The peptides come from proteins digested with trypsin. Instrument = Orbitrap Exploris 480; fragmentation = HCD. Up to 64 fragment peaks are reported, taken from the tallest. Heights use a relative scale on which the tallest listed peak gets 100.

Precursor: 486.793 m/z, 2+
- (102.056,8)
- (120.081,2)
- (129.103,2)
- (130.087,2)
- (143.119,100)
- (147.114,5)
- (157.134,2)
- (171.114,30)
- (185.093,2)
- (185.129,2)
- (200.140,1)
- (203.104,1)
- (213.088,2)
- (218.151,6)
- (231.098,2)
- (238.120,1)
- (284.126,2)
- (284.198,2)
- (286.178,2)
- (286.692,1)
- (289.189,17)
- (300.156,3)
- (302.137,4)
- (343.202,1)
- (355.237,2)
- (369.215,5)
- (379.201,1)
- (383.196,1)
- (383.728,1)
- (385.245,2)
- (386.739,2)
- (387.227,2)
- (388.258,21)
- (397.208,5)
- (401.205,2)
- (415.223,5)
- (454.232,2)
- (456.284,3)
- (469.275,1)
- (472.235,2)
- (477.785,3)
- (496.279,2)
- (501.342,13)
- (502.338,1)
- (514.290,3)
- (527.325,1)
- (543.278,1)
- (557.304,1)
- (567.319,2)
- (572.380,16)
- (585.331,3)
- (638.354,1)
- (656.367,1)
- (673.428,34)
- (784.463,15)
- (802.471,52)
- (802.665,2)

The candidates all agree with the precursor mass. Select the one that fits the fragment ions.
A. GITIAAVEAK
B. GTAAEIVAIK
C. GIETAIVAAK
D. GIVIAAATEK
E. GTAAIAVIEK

Selected: C, GIETAIVAAK. The b and y ions that match come to 7 for A, 2 for B, 13 for C, 3 for D and 1 for E.

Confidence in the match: 0.99
Ions assigned:
- y1, 147.114
- y2, 218.151
- y3, 289.189
- y4, 388.258
- y5, 501.342
- y6, 572.380
- y6++, 286.692
- y7, 673.428
- y8, 802.471
- b2, 171.114
- b3, 300.156
- b4, 401.205
- b6, 585.331
- y1-H2O, 129.103
- y1-NH3, 130.087
- y2-H2O, 200.140
- y8-H2O, 784.463
- b4-H2O, 383.196
- b5-H2O, 454.232
- b6-H2O, 567.319
- a2, 143.119
- p-H2O++, 477.785
- int AI-CO, 157.134
- int AI, 185.129
- int ET-CO, 203.104
- int ET-H2O, 213.088
- int ET, 231.098
- int ETA-H2O, 284.126
- int AIV, 284.198
- int TAI, 286.178
- int ETA, 302.137
- int AIVA, 355.237
- int TAIV, 385.245
- int IETA, 415.223
- immonium E, 102.056